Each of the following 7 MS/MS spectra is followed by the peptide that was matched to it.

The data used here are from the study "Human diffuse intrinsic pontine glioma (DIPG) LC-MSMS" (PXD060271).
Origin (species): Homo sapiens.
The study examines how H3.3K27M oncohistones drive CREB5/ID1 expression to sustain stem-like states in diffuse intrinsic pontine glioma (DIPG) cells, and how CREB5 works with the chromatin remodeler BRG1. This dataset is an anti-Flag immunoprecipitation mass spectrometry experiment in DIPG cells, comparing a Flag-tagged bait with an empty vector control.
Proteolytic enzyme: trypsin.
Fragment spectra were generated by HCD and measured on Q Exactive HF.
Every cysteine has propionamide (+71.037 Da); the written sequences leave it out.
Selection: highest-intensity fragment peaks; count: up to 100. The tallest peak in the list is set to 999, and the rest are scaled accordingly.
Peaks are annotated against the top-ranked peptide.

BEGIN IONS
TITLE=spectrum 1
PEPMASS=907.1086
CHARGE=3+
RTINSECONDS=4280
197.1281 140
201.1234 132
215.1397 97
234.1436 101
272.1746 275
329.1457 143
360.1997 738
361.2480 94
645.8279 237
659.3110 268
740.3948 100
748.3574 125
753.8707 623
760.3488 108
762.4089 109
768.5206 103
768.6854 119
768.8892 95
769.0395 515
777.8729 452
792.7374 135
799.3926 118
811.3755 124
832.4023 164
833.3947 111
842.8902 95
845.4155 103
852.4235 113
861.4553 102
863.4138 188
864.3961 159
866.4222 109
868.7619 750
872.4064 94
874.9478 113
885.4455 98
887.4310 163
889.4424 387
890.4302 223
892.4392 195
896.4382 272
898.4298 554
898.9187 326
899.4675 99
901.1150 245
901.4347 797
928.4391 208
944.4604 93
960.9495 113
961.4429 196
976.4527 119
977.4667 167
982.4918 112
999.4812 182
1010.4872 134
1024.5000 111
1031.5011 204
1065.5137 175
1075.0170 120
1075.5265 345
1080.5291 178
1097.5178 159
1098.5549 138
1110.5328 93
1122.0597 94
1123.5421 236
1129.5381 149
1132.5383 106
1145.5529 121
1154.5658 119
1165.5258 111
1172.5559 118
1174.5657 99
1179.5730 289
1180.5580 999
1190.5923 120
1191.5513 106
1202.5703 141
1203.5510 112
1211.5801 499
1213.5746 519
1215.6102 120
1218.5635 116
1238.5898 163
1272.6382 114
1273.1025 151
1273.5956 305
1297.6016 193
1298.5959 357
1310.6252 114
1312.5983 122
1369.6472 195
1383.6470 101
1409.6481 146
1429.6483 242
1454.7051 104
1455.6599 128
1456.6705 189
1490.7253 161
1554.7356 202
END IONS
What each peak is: 360.1997 [y3 +ANR], 659.3110 [y6 +PSD], 645.8279 [y11(2+)], 753.8707 [y13(2+) +SE], 811.3755 [y14(2+) +D], 896.4382 [y16(2+) +AV], 960.9495 [y17(2+) +E], 1010.4872 [y18(2+) +V], 1075.0170 [y19(2+) +E], 868.7619 [y23(3+)], 799.3926 [b7], 928.4391 [b8 +E], 999.4812 [b9 +A], 1098.5549 [b10 +V], 1213.5746 [b11 +D], 1429.6483 [b13 +SE], 1180.5580 [b21(2+)], 1273.1025 [b23(2+) +AN], 1272.6382 [y11-H2O], 887.4310 [y16-H2O(2+)], 1080.5291 [b10-H2O], 901.1150 [p-H2O(3+)], 901.4347 [p-NH3(3+)], 961.4429 [y17(2+) M+1], 1273.5956 [b23(2+) M+1]
Top hit: DAIDREVEAVDSEYQLARPSDANR (confidence 90%)

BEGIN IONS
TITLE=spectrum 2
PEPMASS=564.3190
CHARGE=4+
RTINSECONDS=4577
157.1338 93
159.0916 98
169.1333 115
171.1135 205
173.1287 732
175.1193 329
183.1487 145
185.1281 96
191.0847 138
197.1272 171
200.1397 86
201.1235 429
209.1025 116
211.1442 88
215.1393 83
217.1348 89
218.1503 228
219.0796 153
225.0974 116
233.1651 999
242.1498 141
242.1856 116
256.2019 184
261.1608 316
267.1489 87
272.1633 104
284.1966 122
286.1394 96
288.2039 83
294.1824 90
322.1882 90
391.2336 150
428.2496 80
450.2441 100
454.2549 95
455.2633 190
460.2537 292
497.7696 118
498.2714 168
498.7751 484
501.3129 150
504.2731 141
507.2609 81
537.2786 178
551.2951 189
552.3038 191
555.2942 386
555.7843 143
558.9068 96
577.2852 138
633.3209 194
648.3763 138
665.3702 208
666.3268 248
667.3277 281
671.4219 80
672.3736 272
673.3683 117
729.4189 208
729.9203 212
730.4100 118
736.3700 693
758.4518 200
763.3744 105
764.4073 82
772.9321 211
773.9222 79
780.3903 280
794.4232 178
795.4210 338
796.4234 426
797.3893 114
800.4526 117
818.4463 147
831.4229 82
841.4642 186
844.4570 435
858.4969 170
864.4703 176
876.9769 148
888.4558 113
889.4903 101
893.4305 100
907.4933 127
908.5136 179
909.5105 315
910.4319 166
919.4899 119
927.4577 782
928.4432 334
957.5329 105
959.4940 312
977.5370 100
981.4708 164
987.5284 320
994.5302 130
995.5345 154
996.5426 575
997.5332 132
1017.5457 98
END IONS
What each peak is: 294.1824 [y2 +FK], 391.2336 [y3 +P], 736.3700 [y6 +PM[+15.9949]T], 864.4703 [y7 +K], 977.5370 [y8 +L], 454.2549 [y12(3+)], 729.4189 [y13(2+) +P], 772.9321 [y14(2+) +S], 841.4642 [y15(2+) +H], 876.9769 [y16(2+) +A], 997.5332 [y19(2+) +AAV], 665.3702 [y19(3+)], 261.1608 [b2 +FL], 672.3736 [y12-NH3(2+)], 764.4073 [y14-NH3(2+)], 233.1651 [a2], 242.1498 [internal-AAV], 729.9203 [y13(2+) M+1]
Top hit: FLAAVAHSPLAAQLKPM[+15.9949]TPFK (confidence 99%)

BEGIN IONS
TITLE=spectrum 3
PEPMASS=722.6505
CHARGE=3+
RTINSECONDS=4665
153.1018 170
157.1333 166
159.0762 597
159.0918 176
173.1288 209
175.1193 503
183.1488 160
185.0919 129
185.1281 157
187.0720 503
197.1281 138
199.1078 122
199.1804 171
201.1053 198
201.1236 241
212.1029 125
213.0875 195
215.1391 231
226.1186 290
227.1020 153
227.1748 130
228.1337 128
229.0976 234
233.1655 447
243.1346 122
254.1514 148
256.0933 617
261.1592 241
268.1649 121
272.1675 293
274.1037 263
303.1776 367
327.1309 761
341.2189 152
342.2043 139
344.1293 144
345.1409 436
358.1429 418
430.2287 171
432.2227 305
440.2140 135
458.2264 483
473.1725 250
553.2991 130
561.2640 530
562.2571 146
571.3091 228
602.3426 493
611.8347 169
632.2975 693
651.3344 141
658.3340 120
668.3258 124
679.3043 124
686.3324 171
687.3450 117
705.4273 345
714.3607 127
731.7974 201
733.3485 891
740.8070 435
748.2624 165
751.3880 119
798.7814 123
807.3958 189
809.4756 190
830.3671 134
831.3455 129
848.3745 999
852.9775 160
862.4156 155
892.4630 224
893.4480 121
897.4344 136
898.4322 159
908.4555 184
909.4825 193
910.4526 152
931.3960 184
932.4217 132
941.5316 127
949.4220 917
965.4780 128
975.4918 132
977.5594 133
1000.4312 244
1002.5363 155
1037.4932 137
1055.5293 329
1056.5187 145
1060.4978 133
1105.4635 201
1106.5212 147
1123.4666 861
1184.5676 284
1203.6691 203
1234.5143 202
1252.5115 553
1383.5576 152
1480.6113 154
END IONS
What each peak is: 175.1193 [y1 +R], 303.1776 [y2 +Q], 432.2227 [y3 +E], 561.2640 [y4 +E], 632.2975 [y5 +A], 733.3485 [y6 +T], 848.3745 [y7 +D], 949.4220 [y8 +T], 1123.4666 [y9 +C], 1252.5115 [y10 +E], 1383.5576 [y11 +M], 1480.6113 [y12 +P], 740.8070 [y12(2+)], 187.0720 [b2 +DA], 274.1037 [b3 +S], 345.1409 [b4 +A], 458.2264 [b5 +L], 571.3091 [b6 +L], 686.3324 [b7 +D], 830.3671 [y7-H2O], 831.3455 [y7-NH3], 1105.4635 [y9-H2O], 731.7974 [y12-H2O(2+)], 256.0933 [b3-H2O], 327.1309 [b4-H2O], 440.2140 [b5-H2O], 553.2991 [b6-H2O], 668.3258 [b7-H2O], 159.0762 [a2], 430.2287 [a5], 157.1333 [internal-AL-CO], 185.0919 [internal-DP-CO], 185.1281 [internal-AL], 199.1804 [internal-LL-CO], 213.0875 [internal-DP], 227.1748 [internal-LL], 342.2043 [internal-LLD], 344.1293 [internal-DPM], 358.1429 [internal-PME], 473.1725 [internal-DPME], 748.2624 [internal-PMECTD]
Top hit: DASALLDPMECTDTAEEQR (confidence 99%)

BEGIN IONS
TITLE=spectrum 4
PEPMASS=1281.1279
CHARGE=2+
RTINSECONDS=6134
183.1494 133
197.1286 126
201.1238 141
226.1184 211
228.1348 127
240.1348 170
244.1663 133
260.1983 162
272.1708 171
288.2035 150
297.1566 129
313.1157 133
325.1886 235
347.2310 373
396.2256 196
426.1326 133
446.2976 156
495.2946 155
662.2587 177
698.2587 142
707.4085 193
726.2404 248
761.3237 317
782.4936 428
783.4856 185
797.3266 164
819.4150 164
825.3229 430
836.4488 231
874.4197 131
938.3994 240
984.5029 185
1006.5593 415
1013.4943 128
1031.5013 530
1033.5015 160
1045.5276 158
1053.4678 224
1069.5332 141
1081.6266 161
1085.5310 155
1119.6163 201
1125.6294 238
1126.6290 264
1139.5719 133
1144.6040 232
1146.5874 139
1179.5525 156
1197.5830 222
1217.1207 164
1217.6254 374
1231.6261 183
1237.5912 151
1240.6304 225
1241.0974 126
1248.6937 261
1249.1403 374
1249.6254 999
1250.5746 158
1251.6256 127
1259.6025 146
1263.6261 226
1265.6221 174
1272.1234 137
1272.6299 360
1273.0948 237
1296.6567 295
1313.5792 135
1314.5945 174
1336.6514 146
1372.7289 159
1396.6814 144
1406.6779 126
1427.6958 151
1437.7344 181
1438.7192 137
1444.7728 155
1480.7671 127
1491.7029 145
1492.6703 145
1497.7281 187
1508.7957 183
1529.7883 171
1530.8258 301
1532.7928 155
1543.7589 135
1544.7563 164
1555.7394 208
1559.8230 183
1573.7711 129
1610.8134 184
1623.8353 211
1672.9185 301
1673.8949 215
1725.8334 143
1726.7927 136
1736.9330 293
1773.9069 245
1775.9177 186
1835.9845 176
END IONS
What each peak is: 260.1983 [y2 +LK], 347.2310 [y3 +S], 446.2976 [y4 +V], 707.4085 [y6 +NF], 836.4488 [y7 +E], 1006.5593 [y9 +GI], 1248.6937 [y11 +EL], 1508.7957 [y13 +M[+15.9949]I], 1623.8353 [y14 +D], 1736.9330 [y15 +L], 1835.9845 [y16 +V], 426.1326 [b3 +M[+15.9949]YD], 825.3229 [b6 +YHV], 938.3994 [b7 +L], 1313.5792 [b10 +DM[+15.9949]I], 819.4150 [y7-NH3], 1672.9185 [y15-CH4SO], 662.2587 [b5-CH4SO], 761.3237 [b6-CH4SO], 797.3266 [a6], 1272.1234 [p-H2O(2+)], 1272.6299 [p-NH3(2+)]
Top hit: M[+15.9949]YDYHVLDM[+15.9949]IELGIENFVSLK (confidence 99%)

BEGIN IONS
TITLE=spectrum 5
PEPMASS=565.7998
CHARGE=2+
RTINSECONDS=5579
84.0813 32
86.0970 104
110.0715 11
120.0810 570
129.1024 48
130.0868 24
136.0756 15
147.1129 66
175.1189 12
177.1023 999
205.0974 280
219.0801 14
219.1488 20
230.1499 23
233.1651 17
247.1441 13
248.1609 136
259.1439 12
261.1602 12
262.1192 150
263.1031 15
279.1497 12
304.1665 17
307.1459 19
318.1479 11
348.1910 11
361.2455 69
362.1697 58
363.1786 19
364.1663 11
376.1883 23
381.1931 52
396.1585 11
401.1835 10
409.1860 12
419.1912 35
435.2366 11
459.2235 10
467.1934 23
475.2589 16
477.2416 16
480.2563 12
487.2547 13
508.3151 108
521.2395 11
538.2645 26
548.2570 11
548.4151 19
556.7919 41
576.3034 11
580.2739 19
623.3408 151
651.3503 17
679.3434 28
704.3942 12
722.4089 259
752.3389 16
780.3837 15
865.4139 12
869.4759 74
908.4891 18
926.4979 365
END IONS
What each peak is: 147.1129 [y1 +K], 248.1609 [y2 +T], 361.2455 [y3 +L], 508.3151 [y4 +F], 623.3408 [y5 +D], 722.4089 [y6 +V], 869.4759 [y7 +F], 926.4979 [y8 +G], 205.0974 [b2 +GF], 262.1192 [b3 +G], 409.1860 [b4 +F], 129.1024 [y1-H2O], 130.0868 [y1-NH3], 230.1499 [y2-H2O], 704.3942 [y6-H2O], 908.4891 [y8-H2O], 752.3389 [b7-H2O], 177.1023 [a2], 381.1931 [a4], 556.7919 [p-H2O(2+)], 219.1488 [internal-FV-CO], 233.1651 [internal-FL-CO], 247.1441 [internal-FV], 261.1602 [internal-FL], 263.1031 [internal-DF], 304.1665 [internal-GFV], 362.1697 [internal-FVD], 376.1883 [internal-DFL], 419.1912 [internal-GFVD], 475.2589 [internal-VDFL], 84.0813 [imm. K-NH3], 86.0970 [imm. L/I], 120.0810 [imm. F]
Top hit: GFGFVDFLTK (confidence 99%)

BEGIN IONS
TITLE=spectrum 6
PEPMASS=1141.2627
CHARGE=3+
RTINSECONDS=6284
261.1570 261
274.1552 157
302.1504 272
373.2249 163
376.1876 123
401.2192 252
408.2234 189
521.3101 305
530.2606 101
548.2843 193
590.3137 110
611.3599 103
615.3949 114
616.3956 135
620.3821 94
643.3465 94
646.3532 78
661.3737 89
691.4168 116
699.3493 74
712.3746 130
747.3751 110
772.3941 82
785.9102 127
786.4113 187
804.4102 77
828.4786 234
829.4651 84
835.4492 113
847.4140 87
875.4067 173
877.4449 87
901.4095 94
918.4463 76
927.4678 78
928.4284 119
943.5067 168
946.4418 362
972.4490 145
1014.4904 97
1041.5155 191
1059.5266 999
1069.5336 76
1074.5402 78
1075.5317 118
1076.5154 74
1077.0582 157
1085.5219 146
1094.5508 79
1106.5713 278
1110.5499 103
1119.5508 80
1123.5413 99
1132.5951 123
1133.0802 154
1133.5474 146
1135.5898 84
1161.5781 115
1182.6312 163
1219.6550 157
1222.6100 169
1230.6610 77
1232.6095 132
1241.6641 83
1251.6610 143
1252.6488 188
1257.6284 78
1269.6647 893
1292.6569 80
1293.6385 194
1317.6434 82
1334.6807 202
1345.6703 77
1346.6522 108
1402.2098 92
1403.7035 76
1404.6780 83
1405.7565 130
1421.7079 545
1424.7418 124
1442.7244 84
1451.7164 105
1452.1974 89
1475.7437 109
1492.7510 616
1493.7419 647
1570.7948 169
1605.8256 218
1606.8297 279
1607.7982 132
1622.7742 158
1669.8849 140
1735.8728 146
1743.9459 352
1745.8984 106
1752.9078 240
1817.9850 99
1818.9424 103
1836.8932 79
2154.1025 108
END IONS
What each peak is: 261.1570 [y2 +NK], 408.2234 [y3 +F], 521.3101 [y4 +L], 620.3821 [y5 +V], 691.4168 [y6 +A], 828.4786 [y7 +H], 943.5067 [y8 +D], 1106.5713 [y9 +Y], 1219.6550 [y10 +I], 1334.6807 [y11 +D], 1421.7079 [y12 +S], 1492.7510 [y13 +A], 1605.8256 [y14 +L], 1752.9078 [y15 +F], 1077.0582 [y19(2+)], 875.4067 [b7], 946.4418 [b8 +A], 1059.5266 [b9 +L], 530.2606 [b9(2+)], 1269.6647 [b11 +PL], 712.3746 [b13(2+) +PG], 1570.7948 [b14 +F], 785.9102 [b14(2+)], 1669.8849 [b15 +V], 835.4492 [b15(2+)], 1317.6434 [y11-NH3], 1403.7035 [y12-H2O], 1404.6780 [y12-NH3], 1475.7437 [y13-NH3], 1735.8728 [y15-NH3], 928.4284 [b8-H2O], 1041.5155 [b9-H2O], 1251.6610 [b11-H2O], 1252.6488 [b11-NH3], 1442.7244 [b26-NH3(2+)], 847.4140 [a7], 918.4463 [a8], 1135.5898 [p-NH3(3+)], 302.1504 [internal-PGF], 401.2192 [internal-PGFV], 611.3599 [internal-PLPGFV], 661.3737 [internal-PGFVFL], 786.4113 [b14(2+) M+1], 1493.7419 [y13 M+1], 1606.8297 [y14 M+1]
Top hit: EALFYNHALPLPGFVFLASDIYDHAVLFNK (confidence 99%)

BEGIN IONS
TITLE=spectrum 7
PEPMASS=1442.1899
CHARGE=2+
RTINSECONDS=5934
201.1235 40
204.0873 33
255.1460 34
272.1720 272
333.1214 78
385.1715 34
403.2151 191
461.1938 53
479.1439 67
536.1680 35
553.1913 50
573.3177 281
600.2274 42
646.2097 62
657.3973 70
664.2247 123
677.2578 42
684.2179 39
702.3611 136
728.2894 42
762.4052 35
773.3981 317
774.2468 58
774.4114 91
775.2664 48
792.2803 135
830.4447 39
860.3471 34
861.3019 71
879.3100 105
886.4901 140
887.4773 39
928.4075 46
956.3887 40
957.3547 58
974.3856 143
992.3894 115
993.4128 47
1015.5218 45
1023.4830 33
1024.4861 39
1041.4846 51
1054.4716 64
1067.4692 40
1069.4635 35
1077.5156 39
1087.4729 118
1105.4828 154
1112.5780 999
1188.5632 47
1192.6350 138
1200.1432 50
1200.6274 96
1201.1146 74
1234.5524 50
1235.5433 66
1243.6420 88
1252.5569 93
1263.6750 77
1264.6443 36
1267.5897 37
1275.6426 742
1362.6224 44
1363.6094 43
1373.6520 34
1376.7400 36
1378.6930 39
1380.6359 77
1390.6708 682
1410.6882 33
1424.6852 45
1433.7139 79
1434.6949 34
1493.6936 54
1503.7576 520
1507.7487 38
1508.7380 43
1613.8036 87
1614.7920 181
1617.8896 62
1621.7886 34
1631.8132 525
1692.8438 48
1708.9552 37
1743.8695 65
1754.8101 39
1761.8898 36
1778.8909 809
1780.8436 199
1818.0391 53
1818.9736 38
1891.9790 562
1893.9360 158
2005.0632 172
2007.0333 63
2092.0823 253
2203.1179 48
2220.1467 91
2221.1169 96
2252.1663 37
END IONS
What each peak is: 272.1720 [y2 +PR], 403.2151 [y3 +M], 573.3177 [y5 +GI], 702.3611 [y6 +E], 773.3981 [y7 +A], 886.4901 [y8 +I], 1015.5218 [y9 +E], 1112.5780 [y10 +P], 1275.6426 [y11 +Y], 1390.6708 [y12 +D], 1503.7576 [y13 +I], 1631.8132 [y14 +Q], 1778.8909 [y15 +F], 1891.9790 [y16 +L], 2005.0632 [y17 +L], 2092.0823 [y18 +S], 2220.1467 [y19 +Q], 479.1439 [b4], 536.1680 [b5 +G], 664.2247 [b6 +Q], 792.2803 [b7 +Q], 879.3100 [b8 +S], 992.3894 [b9 +L], 1105.4828 [b10 +L], 1252.5569 [b11 +F], 1493.6936 [b13 +QI], 255.1460 [y2-NH3], 1373.6520 [y12-NH3], 1613.8036 [y14-H2O], 1614.7920 [y14-NH3], 2203.1179 [y19-NH3], 600.2274 [b6-CH4SO], 646.2097 [b6-H2O], 728.2894 [b7-CH4SO], 775.2664 [b7-NH3], 861.3019 [b8-H2O], 928.4075 [b9-CH4SO], 974.3856 [b9-H2O], 1041.4846 [b10-CH4SO], 1087.4729 [b10-H2O], 1188.5632 [b11-CH4SO], 1234.5524 [b11-H2O], 1235.5433 [b11-NH3], 1362.6224 [b12-H2O], 201.1235 [internal-SL], 333.1214 [internal-M[+15.9949]GQ]
Top hit: DSEM[+15.9949]GQQSLLFQIDYPEIAEGIMPR (confidence 99%)